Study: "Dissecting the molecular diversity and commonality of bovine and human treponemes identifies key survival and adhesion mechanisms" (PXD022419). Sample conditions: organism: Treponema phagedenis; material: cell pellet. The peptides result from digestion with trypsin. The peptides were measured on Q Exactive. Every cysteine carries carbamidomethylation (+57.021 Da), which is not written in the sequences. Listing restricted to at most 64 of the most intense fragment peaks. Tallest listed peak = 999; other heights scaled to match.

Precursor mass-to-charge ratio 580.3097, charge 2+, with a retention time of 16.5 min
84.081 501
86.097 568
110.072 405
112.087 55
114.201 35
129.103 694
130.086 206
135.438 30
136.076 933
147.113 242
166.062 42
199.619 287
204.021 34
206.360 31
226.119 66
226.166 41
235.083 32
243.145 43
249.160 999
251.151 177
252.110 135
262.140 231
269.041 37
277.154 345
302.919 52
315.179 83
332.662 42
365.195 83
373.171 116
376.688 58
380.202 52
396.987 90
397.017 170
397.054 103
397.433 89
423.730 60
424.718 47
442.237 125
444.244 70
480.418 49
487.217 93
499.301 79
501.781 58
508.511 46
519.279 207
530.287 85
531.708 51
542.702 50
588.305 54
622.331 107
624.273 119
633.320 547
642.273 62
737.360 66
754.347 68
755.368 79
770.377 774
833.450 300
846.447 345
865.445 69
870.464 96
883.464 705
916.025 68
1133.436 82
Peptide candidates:
1) YILHNKEDK (99%)
Mass error: +1.3 ppm | Matched intensity: 71% | Cleavages seen: 6 of 8 | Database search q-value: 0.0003 | From protein: DEAD/DEAH box helicase (FUT82_06630, A0A0B7GQG5) | Order not shown by the fragments: Y1-I2, K6-E7
Matched peaks:
- 249.160: a2
- 136.076: imm Y
- 770.377: y6
- 883.464: y7
- 129.103: y1-H2O
- 86.097: imm L/I
- 633.320: y5
- 84.081: imm K-NH3
- 110.072: imm H
- 277.154: b2
- 147.113: y1
- 262.140: y2
- 519.279: y4
- 130.086: y1-NH3
- 251.151: int LH
- 252.110: int HN
- 442.237: y7^2
- 373.171: y3-H2O
- 487.217: int NKED
- 365.195: int LHN
- 865.445: y7-H2O
- 376.688: y6-H2O^2
- 380.202: int HNK
- 243.145: int NK